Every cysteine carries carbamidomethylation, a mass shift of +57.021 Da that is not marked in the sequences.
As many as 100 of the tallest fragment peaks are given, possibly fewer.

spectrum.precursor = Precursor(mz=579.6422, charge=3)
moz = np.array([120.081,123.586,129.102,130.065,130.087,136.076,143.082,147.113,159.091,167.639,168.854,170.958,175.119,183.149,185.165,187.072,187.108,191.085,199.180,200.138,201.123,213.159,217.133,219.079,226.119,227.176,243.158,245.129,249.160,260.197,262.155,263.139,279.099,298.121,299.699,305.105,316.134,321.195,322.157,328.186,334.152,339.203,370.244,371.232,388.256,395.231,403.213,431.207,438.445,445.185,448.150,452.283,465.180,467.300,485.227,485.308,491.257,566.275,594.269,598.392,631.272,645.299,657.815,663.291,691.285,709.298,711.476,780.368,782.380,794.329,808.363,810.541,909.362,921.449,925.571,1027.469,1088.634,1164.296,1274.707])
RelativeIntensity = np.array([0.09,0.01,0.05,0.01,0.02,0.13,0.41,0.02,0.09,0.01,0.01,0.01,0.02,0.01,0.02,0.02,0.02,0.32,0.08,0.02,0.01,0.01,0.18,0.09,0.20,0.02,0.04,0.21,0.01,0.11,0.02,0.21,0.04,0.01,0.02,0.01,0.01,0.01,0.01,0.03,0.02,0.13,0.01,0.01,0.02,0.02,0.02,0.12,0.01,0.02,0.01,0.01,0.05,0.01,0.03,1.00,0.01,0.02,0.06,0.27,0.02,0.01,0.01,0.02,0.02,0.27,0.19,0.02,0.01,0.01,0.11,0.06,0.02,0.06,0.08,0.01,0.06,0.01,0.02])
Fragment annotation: 120.081: immonium F, 129.102: y1-H2O, 130.087: y1-NH3, 136.076: immonium Y, 147.113: y1, 159.091: immonium W, 185.165: internal-VI-CO, 191.085: a2, 199.180: internal-II-CO, 213.159: internal-VI, 217.133: internal-PF-CO, 219.079: b2, 226.119: internal-PQ, 227.176: internal-II, 243.158: y4++, 245.129: internal-PF, 260.197: y2, 279.099: internal-YD, 298.121: b3-H2O, 299.699: y5++, 316.134: b3, 328.186: internal-DVI, 334.152: internal-FW, 339.203: internal-IPQ, 370.244: y3-H2O, 371.232: y3-NH3, 388.256: y3, 431.207: internal-PFW, 445.185: b4-H2O, 452.283: internal-IIPQ, 465.180: internal-WYD, 467.300: y4-H2O, 485.308: y4, 594.269: internal-PFWY, 598.392: y5, 631.272: b5-H2O, 709.298: internal-PFWYD, 711.476: y6, 794.329: b6-H2O, 808.363: internal-PFWYDV, 810.541: y7, 909.362: b7-H2O, 925.571: y8, 1088.634: y9, 1274.707: y10
Leading candidate: SMPFWYDVIIPQLK (prob. 0.99)
Chemical formula: C85H125N17O20S | Mass error: +2.3 ppm | Matched intensity: 79% | Bond coverage: 12 of 13 | Protein match: Phosphoglycerate mutase (PSYICH_LOCUS14035, A0A9P0D8Z8) | Position in protein: 180-193 | Organism: Psylliodes chrysocephalus | Order taken from the database: S1-M2

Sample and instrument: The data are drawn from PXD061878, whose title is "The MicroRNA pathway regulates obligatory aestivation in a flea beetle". Taxonomy: Psylliodes chrysocephalus. Conditions of this sample: material: whole body, adult females (pool of 4). Digestion of the proteins employed trypsin. Run on Q Exactive, fragmented with HCD.